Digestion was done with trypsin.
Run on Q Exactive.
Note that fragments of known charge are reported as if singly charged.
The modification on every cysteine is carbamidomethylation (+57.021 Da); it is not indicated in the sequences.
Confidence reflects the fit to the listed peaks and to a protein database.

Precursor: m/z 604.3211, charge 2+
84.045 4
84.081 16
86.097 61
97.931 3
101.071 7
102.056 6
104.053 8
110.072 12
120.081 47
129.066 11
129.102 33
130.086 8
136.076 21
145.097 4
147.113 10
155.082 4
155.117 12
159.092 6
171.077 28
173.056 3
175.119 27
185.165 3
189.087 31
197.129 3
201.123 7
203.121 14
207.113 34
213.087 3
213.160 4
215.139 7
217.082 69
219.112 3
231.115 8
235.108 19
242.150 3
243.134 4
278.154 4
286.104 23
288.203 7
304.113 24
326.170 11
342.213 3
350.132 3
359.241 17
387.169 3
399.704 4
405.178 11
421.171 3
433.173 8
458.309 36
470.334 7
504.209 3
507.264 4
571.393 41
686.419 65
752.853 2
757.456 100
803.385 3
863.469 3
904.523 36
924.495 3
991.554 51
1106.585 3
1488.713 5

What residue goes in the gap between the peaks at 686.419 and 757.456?
The residue matching the gap of 71.037 is alanine (A), residue mass 71.037.

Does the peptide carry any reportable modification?
No modification to report.

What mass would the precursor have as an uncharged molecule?
The expression (m/z − 1.00728) × 2 evaluates to 1206.628 Da.

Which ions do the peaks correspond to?
y1 (175.119), y2 (288.203), y3 (359.241), y4 (458.309), y5 (571.393), y6 (686.419), y7 (757.456), y8 (904.523), y9 (991.554), y10 (1106.585), b2 (217.082), b3 (304.113), y3-NH3 (342.213), b3-H2O (286.104), b4-H2O (433.173), b5-H2O (504.209), a2 (189.087), internal-IV-CO (185.165), internal-SF-CO (207.113), internal-IV (213.160), internal-FA (219.112), internal-SF (235.108), internal-DSF (350.132), internal-DSFA (421.171), Imm-L/I (86.097), Imm-F (120.081)

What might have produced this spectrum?
TDSFADIVALR - 99%

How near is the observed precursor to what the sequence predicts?
The theoretical value, m/z 604.3195, yields a relative error of +2.6 ppm.

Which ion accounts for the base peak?
Ion: y7. m/z: 757.456. Corresponds to the last 7 residues (ADIVALR), charge 1+.

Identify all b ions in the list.
b2 and b3.

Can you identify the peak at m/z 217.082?
mz=217.082; ion=b2; description=the first 2 residues (TD), charge 1+